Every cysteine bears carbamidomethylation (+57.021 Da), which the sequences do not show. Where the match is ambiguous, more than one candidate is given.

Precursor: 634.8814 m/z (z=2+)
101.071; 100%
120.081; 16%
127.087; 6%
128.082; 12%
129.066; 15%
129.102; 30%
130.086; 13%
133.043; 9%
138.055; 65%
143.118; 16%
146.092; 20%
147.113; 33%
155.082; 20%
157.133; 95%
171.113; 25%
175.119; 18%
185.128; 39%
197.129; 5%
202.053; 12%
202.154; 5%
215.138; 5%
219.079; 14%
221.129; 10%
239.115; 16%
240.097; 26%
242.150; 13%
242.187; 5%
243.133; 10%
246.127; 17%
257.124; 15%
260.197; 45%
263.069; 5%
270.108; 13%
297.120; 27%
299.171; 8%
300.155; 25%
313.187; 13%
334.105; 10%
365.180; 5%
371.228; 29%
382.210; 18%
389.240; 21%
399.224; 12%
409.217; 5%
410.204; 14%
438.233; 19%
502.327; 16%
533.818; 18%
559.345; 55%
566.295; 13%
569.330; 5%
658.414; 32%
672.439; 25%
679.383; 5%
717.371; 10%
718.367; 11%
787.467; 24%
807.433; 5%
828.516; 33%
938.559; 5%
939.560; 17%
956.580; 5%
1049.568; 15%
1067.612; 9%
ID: ALQQGLVGLELK
Est. probability: 99%
Mods: none
Error: -1.4 ppm
Explained intensity: 52%
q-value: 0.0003
Fragment ions: 101.07 -> immonium Q; 157.13 -> a2; 559.35 -> y5; 260.20 -> y2; 185.13 -> b2; 147.11 -> y1; 828.52 -> y8; 658.41 -> y6; 129.10 -> y1-H2O; 371.23 -> y3-H2O; 300.16 -> int. GLE; 389.24 -> y3; 533.82 -> y10-H2O(2+); 939.56 -> y9-NH3; 502.33 -> y4; 313.19 -> b3; 130.09 -> y1-NH3; 399.22 -> int. VGLE; 1067.61 -> y10-NH3; 299.17 -> int. QGL; 956.58 -> y9; 242.19 -> y2-H2O; 938.56 -> y9-H2O

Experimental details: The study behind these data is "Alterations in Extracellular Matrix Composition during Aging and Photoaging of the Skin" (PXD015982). Species: Homo sapiens. Proteolysis was carried out with trypsin. The mass spectrometer was LTQ Orbitrap Velos.